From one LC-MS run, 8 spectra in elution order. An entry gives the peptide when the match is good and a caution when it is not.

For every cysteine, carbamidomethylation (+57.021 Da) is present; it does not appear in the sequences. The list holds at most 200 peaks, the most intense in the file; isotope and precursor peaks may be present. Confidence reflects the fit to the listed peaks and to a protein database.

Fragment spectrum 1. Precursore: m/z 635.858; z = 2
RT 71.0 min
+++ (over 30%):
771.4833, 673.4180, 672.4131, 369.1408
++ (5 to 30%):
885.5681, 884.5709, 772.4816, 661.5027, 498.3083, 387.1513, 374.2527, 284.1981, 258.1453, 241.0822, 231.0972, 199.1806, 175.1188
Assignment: EEQLVGQIAKR
Match probability: 99%
Modifications: none
Monoisotopic mass: 1269.7041 Da
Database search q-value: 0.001
Measured neutral mass: 1269.701 Da
Ion assignments:
y1 175.1188
a2 231.0972
b2-H2O 241.0822
b3-H2O 369.1408
y3 374.2527
b3 387.1513
y9-NH3^2+ 498.3083
y6 672.4131
y6 M+1 673.4180
y7 771.4833
y7 M+1 772.4816
y8 884.5709
y8 M+1 885.5681

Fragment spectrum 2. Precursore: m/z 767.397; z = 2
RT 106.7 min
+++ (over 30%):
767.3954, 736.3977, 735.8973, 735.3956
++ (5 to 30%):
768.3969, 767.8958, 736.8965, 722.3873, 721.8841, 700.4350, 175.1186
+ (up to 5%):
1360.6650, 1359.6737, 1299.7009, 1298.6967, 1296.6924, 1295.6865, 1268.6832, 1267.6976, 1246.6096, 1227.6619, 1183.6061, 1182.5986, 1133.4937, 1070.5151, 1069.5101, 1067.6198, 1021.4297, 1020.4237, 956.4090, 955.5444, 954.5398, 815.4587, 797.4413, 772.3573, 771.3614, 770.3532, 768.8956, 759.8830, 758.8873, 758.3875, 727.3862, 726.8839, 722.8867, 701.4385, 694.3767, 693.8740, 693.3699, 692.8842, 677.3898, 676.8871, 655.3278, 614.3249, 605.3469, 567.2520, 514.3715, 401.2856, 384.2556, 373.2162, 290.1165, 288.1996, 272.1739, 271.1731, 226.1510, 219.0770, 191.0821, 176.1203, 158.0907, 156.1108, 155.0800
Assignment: M[Oxidation]AACLRDGEIILR
Match probability: 99%
Modifications: oxidation on M1
Monoisotopic mass: 1532.7803 Da
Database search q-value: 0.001
Measured neutral mass: 1532.779 Da
Ion assignments:
b2-CH4SO 155.0800
y1-NH3 158.0907
y1 175.1186
y1 M+1 176.1203
a2 191.0821
b2 219.0770
y2-NH3 271.1731
y2-NH3 M+1 272.1739
y2 288.1996
b3 290.1165
y3-NH3 384.2556
y3 401.2856
y4 514.3715
b10^2+ 567.2520
y10-NH3^2+ 614.3249
b6-CH4SO 655.3278
y6 700.4350
y6 M+1 701.4385
parent-CH4SO^2+ 735.3956
parent-CH4SO^2+ M+1 735.8973
parent-CH4SO^2+ M+2 736.3977
parent-CH4SO^2+ M+3 736.8965
parent-H2O^2+ 758.3875
parent-H2O^2+ M+1 758.8873
parent^2+ 767.3954
parent^2+ M+1 767.8958
parent^2+ M+2 768.3969
parent^2+ M+3 768.8956
b7-CH4SO 770.3532
b7-CH4SO M+1 771.3614
y7-H2O 797.4413
y7 815.4587
y8-NH3 954.5398
y8-NH3 M+1 955.5444
b9 1020.4237
b9 M+1 1021.4297
y9-NH3 1067.6198
b10-CH4SO 1069.5101
b10-CH4SO M+1 1070.5151
b10 1133.4937
y10-NH3 1227.6619
b11 1246.6096
y11-NH3 1298.6967
y11-NH3 M+1 1299.7009
b12 1359.6737

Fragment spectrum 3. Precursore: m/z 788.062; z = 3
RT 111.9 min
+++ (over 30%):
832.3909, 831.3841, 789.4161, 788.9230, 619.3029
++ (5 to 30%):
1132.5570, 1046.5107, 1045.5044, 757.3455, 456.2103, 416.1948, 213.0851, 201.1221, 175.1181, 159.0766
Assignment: GTGKEQSISITGASTLPDTEVDR
Match probability: 90%
Modifications: none
Monoisotopic mass: 2361.1660 Da
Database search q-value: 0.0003
Measured neutral mass: 2361.164 Da
Ion assignments:
b2 159.0766
y1 175.1181
int(SI) 201.1221
int(PD) 213.0851
y7^2+ 416.1948
b5-NH3 456.2103
y5 619.3029
y7 831.3841
y7 M+1 832.3909
y9 1045.5044
y9 M+1 1046.5107
y10 1132.5570

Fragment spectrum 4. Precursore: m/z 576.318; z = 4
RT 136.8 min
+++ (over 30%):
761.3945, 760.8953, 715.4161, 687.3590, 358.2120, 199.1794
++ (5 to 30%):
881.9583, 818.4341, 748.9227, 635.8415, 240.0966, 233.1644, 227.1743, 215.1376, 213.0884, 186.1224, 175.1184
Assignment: IIQGKELSYNNLVDLEAARR
Match probability: 45%
Runners-up: ILQGKELSYNNLVDLEAARR, probability 45%
Measured neutral mass: 2301.243 Da
Ion assignments, assuming the first:
y1 175.1184
int(GK) 186.1224
a2 199.1794
b2 227.1743
y6^2+ 358.2120
y11^2+ 635.8415
y6 715.4161
y13^2+ 760.8953
y13^2+ M+1 761.3945
y15^2+ 881.9583

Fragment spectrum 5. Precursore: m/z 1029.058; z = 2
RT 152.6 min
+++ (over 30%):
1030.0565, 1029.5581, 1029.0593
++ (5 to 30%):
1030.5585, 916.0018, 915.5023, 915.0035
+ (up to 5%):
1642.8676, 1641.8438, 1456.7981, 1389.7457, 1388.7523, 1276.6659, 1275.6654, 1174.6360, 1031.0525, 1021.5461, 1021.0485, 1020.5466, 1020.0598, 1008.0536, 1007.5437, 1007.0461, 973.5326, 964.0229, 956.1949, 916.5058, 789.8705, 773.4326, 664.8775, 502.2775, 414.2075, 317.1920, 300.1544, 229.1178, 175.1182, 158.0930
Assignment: LDAVNRITSNASTIVANAAR
Match probability: 99%
Modifications: none
Monoisotopic mass: 2056.1025 Da
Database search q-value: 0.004
Measured neutral mass: 2056.101 Da
Ion assignments:
y1-NH3 158.0930
y1 175.1182
b2 229.1178
b3 300.1544
y3 317.1920
y4-NH3 414.2075
y5 502.2775
y18^2+ 915.0035
y18^2+ M+1 915.5023
y18^2+ M+2 916.0018
y18^2+ M+3 916.5058
y10 973.5326
parent-H2O^2+ 1020.0598
parent-NH3^2+ 1020.5466
parent-NH3^2+ M+1 1021.0485
parent-NH3^2+ M+2 1021.5461
parent^2+ 1029.0593
parent^2+ M+1 1029.5581
parent^2+ M+2 1030.0565
parent^2+ M+3 1030.5585
y12 1174.6360
y13 1275.6654
y13 M+1 1276.6659
y14 1388.7523
y14 M+1 1389.7457
b14 1456.7981
y16-NH3 1641.8438

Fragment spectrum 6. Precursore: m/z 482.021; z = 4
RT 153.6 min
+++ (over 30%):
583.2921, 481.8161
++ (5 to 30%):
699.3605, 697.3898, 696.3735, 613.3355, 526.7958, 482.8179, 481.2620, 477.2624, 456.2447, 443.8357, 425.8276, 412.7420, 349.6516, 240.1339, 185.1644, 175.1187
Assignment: GIDKAAGFLVEKIAEHAR
Match probability: 90%
Modifications: none
Monoisotopic mass: 1924.0530 Da
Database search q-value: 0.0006
Measured neutral mass: 1924.055 Da
Ion assignments:
y1 175.1187
y7^2+ 412.7420
y8^2+ 477.2624
y9^2+ 526.7958
y5 583.2921
b7 613.3355
y6 696.3735

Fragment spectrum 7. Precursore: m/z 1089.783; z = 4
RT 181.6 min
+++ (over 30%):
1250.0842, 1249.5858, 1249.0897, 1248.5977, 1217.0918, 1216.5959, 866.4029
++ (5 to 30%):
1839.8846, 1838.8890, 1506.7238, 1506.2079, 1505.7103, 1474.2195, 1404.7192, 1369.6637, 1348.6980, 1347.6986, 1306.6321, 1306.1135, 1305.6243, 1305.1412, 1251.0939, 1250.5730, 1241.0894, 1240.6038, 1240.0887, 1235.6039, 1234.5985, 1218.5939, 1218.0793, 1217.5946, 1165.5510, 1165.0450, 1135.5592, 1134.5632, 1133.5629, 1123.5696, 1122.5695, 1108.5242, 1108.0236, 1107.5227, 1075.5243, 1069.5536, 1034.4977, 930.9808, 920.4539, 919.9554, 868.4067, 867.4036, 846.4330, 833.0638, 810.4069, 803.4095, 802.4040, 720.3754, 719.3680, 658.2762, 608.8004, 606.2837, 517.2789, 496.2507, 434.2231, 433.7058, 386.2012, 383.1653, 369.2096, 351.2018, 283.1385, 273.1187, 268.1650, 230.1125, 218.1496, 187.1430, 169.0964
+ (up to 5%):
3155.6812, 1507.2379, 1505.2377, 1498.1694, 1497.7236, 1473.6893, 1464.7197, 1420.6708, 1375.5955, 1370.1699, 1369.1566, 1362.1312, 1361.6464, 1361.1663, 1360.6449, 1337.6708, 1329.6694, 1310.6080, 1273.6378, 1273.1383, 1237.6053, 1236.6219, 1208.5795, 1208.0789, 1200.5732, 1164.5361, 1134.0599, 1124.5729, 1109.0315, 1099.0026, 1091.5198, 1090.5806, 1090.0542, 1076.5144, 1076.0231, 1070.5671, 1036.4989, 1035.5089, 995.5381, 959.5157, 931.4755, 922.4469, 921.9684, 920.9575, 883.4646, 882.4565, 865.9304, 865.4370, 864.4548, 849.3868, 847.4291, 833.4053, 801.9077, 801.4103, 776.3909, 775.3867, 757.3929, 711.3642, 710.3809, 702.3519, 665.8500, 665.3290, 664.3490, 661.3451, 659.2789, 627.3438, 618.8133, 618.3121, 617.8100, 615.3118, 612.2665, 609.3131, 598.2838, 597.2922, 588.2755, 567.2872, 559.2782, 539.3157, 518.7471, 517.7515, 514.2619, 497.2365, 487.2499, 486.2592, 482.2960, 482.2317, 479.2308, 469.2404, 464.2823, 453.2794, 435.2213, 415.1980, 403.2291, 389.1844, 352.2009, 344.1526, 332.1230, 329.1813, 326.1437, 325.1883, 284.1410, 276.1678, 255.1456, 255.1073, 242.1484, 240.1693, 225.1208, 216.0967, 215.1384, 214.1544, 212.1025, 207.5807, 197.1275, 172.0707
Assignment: DSFKQLM[Oxidation]PAVTIGNTQIPANPYDARQM[Oxidation]VDYLANNLSEAK
Match probability: 99%
Modifications: oxidation on M7 and oxidation on M27
Monoisotopic mass: 4355.1202 Da
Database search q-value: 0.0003
Measured neutral mass: 4355.103 Da
Ion assignments:
int(PA) 169.0964
int(GN) 172.0707
int(TI-CO) 187.1430
int(TI-H2O) 197.1275
int(NP) 212.1025
int(QL-CO) 214.1544
int(TI) 215.1384
int(NT) 216.0967
y2 218.1496
int(TQ) 230.1125
int(QL) 242.1484
int(GNT-H2O) 255.1073
int(PAV) 268.1650
int(GNT) 273.1187
int(FK) 276.1678
int(PAN) 283.1385
int(PAN) M+1 284.1410
y3-H2O 329.1813
b3-H2O 332.1230
int(PAVT) 369.2096
int(TIGN) 386.2012
int(QLM[Oxidation]) 389.1844
y8-NH3^2+ 415.1980
b7^2+ 433.7058
y4 434.2231
b8^2+ 482.2317
int(PAVTI) 482.2960
int(KQLM[Oxidation]) 517.2789
b9^2+ 517.7515
int(PAVTIG) 539.3157
b10^2+ 567.2872
b5-H2O 588.2755
b5 606.2837
b11-H2O^2+ 608.8004
b11^2+ 617.8100
b11^2+ M+1 618.3121
b11^2+ M+2 618.8133
y6 661.3451
b12-NH3^2+ 665.8500
b6-NH3 702.3519
b6 719.3680
b6 M+1 720.3754
y7-H2O 757.3929
y7 775.3867
y7 M+1 776.3909
b15-H2O^2+ 801.4103
b15-H2O^2+ M+1 801.9077
b7-CH4SO 802.4040
b7-CH4SO M+1 803.4095
b15^2+ 810.4069
y8 846.4330
y8 M+1 847.4291
b7-NH3 849.3868
b16-H2O^2+ 865.4370
b7 866.4029
b7 M+1 867.4036
b7 M+2 868.4067
y16^2+ 919.9554
y16^2+ M+1 920.4539
y16^2+ M+2 920.9575
b17-NH3^2+ 922.4469
b17^2+ 930.9808
b17^2+ M+1 931.4755
y9 959.5157
b9 1034.4977
b9 M+1 1035.5089
y19-CH4SO^2+ 1075.5243
y19-CH4SO^2+ M+1 1076.0231
y19-NH3^2+ 1099.0026
y19^2+ 1107.5227
y19^2+ M+1 1108.0236
y19^2+ M+2 1108.5242
y19^2+ M+3 1109.0315
y10 1122.5695
y10 M+1 1123.5696
y10 M+2 1124.5729
b10 1133.5629
b10 M+1 1134.5632
b10 M+2 1135.5592
y20^2+ 1164.5361
b11-H2O 1216.5959
b11-H2O M+1 1217.5946
b11-H2O M+2 1218.5939
b11 1234.5985
b11 M+1 1235.6039
y11 1237.6053
y22-NH3^2+ 1240.0887
y22^2+ 1248.5977
y22^2+ M+1 1249.0897
y22^2+ M+2 1249.5858
y22^2+ M+3 1250.0842
y23-CH4SO^2+ 1273.1383
y23-CH4SO^2+ M+1 1273.6378
y23^2+ 1305.1412
b12-H2O 1329.6694
b12 1347.6986
b12 M+1 1348.6980
y24-NH3^2+ 1360.6449
y24^2+ 1369.1566
y24^2+ M+1 1369.6637
y24^2+ M+2 1370.1699
b13 1404.7192
y27^2+ 1505.2377
y16 1838.8890
y16 M+1 1839.8846

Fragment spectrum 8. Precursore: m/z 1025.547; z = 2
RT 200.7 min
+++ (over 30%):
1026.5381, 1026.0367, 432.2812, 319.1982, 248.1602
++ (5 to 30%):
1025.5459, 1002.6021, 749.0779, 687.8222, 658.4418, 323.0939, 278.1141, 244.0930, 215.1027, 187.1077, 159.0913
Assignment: DVYNEGEKLAWSIIIATK
Match probability: 90%
Modifications: none
Monoisotopic mass: 2049.0783 Da
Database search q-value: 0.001
Measured neutral mass: 2049.079 Da
Ion assignments:
immonium W 159.0913
a2 187.1077
b2 215.1027
int(NE) 244.0930
y2 248.1602
int(YN) 278.1141
y3 319.1982
y4 432.2812
b12-H2O^2+ 687.8222
y9 1002.6021
parent^2+ 1025.5459

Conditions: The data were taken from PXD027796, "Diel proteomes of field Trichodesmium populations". Digestion of the proteins employed trypsin. Which instrument? Q Exactive HF.